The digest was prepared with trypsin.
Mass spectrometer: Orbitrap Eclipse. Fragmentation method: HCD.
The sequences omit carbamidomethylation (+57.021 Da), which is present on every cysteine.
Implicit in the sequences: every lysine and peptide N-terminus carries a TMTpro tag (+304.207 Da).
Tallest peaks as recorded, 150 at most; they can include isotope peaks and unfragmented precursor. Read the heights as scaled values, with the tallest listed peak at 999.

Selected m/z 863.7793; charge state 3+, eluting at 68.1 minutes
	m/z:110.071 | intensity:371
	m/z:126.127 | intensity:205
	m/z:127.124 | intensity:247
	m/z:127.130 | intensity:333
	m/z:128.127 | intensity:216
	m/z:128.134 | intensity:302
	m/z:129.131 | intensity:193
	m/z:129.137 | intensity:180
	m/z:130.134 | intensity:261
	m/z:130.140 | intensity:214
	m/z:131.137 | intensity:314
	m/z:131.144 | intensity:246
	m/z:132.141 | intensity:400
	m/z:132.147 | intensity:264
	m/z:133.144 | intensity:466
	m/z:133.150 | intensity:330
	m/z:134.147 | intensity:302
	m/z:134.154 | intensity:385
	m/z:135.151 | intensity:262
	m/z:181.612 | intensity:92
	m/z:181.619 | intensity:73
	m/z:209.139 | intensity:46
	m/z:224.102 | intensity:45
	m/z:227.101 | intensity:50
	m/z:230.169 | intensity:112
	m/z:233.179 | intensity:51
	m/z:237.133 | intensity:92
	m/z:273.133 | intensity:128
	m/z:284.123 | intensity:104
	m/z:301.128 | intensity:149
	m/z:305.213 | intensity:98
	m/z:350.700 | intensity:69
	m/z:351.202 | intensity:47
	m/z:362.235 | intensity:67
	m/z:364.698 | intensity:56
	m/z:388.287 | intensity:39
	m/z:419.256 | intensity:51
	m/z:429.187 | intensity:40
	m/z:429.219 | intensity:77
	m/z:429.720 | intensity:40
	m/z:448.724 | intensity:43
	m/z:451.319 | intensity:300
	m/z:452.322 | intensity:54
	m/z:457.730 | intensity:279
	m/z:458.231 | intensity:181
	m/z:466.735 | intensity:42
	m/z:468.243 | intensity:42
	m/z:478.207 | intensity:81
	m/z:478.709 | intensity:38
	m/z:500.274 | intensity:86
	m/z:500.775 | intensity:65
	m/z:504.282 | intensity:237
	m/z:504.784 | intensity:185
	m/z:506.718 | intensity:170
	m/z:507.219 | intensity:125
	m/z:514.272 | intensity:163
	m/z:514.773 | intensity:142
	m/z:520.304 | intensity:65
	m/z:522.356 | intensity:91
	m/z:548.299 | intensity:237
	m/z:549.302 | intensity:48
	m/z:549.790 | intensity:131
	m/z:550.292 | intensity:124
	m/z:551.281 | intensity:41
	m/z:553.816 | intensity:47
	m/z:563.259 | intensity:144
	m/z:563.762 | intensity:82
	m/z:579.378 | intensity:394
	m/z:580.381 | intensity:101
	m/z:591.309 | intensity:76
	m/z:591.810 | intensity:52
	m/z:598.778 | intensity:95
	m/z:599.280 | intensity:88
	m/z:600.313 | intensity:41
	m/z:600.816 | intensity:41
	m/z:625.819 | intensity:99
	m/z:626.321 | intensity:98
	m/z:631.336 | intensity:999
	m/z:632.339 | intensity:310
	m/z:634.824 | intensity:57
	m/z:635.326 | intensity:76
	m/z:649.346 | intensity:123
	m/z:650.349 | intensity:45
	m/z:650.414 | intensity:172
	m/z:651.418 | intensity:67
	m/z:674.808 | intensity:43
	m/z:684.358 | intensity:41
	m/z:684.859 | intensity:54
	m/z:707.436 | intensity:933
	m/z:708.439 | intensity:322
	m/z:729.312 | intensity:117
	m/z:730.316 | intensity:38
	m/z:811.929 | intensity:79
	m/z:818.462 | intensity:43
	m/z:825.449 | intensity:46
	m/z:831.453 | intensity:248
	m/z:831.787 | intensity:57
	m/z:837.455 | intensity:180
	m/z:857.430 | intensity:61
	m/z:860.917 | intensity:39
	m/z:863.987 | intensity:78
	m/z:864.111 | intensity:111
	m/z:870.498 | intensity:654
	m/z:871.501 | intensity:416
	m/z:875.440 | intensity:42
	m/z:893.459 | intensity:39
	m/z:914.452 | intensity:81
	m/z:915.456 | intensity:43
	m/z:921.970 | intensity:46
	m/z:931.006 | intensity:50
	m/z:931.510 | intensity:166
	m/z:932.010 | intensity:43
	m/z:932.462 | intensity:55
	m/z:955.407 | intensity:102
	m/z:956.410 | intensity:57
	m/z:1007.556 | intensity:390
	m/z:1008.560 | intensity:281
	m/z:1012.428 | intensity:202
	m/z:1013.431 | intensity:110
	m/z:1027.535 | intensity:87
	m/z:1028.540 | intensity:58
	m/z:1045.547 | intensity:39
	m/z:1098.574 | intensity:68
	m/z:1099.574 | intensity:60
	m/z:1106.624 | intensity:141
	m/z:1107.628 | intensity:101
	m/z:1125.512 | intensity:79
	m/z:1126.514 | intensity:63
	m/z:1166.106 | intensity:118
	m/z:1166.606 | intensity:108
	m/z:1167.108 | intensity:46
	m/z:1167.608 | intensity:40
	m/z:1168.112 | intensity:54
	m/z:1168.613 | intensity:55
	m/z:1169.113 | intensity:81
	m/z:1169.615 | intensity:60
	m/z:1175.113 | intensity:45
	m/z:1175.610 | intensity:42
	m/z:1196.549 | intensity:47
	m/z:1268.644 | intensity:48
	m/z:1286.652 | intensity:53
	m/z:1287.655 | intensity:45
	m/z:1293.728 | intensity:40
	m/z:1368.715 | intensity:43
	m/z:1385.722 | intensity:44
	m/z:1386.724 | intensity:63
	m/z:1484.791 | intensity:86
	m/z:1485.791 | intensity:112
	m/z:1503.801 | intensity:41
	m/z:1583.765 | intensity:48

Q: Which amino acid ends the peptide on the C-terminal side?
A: It is lysine (K).

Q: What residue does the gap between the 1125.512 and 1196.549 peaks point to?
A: The gap equals 71.037 and corresponds to alanine (A), which has a residue mass of 71.037.

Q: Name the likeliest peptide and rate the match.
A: GGET(+79.97)PEGLATSVVHYGAGAK
Confidence in the match: 99%
Alternatives: none in contention

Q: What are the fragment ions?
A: 631.336 -> b4-H3PO4; 707.436 -> y5; 870.498 -> y6; 133.144 -> tag reporter; 871.501 -> y6 isotope; 132.141 -> tag reporter; 579.378 -> y3; 1007.556 -> y7; 134.154 -> tag reporter; 110.071 -> Imm-H; 127.130 -> tag reporter; 133.150 -> tag reporter; 708.439 -> y5 isotope; 131.137 -> tag reporter; 632.339 -> b4-H3PO4 isotope; 128.134 -> tag reporter; 134.147 -> tag reporter; 451.319 -> y1; 1008.560 -> y7 isotope; 132.147 -> tag reporter; 135.151 -> tag reporter; 130.134 -> tag reporter; 127.124 -> tag reporter; 131.144 -> tag reporter; 504.282 -> y7++; 548.299 -> b3; 128.127 -> tag reporter; 130.140 -> tag reporter; 126.127 -> tag reporter; 1012.428 -> b7; 129.131 -> tag reporter; 504.784 -> y7++ isotope; 129.137 -> tag reporter; 650.414 -> y4; 301.128 -> internal-HY; 1106.624 -> y8; 273.133 -> internal-HY-CO; 729.312 -> b4; 1485.791 -> b13-H3PO4 isotope; 1013.431 -> b7 isotope; 284.123 -> internal-PEG; 955.407 -> b6; 1107.628 -> y8 isotope; 580.381 -> y3 isotope; 305.213 -> cleaved tag; 237.133 -> internal-VH; 522.356 -> y2; 1027.535 -> b8-H3PO4; 1484.791 -> b13-H3PO4; 914.452 -> b7-H3PO4; 1125.512 -> b8; 1098.574 -> b9-H3PO4; 362.235 -> b1; 651.418 -> y4 isotope; 520.304 -> a3; 1386.724 -> b12-H3PO4 isotope; 1126.514 -> b8 isotope; 857.430 -> b6-H3PO4; 1099.574 -> b9-H3PO4 isotope; 1028.540 -> b8-H3PO4 isotope; 956.410 -> b6 isotope; 452.322 -> y1 isotope; 1286.652 -> b11-H3PO4; 419.256 -> b2; 227.101 -> internal-PE; 931.006 -> y16++; 549.302 -> b3 isotope; 1196.549 -> b9; 553.816 -> y8++; 209.139 -> internal-VH-CO; 1287.655 -> b11-H3PO4 isotope; 1385.722 -> b12-H3PO4; 915.456 -> b7-H3PO4 isotope; 468.243 -> internal-PEGLA; 429.187 -> internal-HYGA; 730.316 -> b4 isotope

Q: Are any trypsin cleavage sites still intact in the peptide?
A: There are none.

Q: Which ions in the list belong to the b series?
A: b1, b2, b3, b4, b6, b7, b8 and b9.